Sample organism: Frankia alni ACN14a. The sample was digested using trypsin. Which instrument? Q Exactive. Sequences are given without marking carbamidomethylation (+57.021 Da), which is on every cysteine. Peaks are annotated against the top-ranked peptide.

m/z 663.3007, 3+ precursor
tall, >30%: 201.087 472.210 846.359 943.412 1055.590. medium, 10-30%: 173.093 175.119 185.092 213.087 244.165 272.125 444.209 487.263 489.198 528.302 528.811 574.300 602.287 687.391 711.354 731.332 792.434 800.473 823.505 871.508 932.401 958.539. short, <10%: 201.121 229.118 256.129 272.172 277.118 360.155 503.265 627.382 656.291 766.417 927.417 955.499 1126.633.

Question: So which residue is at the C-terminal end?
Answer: Arginine, i.e. R.

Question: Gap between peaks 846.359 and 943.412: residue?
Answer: The match is proline (P): gap 97.053, residue mass 97.053.

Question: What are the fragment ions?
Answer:
- 175.119: y1 +R
- 272.172: y2 +P
- 487.263: y4 +NT
- 602.287: y5 +D
- 731.332: y6 +E
- 846.359: y7 +D
- 943.412: y8 +P
- 472.210: y8 2+
- 272.125: b3 +VGD
- 444.209: b5 +TA
- 656.291: b7 +PD
- 932.401: b9 +FE
- 173.093: internal TA
- 185.092: internal PD-CO
- 213.087: internal PD
- 277.118: internal FE
- 360.155: internal PDF
- 489.198: internal PDFE

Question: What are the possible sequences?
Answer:
1. VGDTAPDFELPDEDNTPR 0.99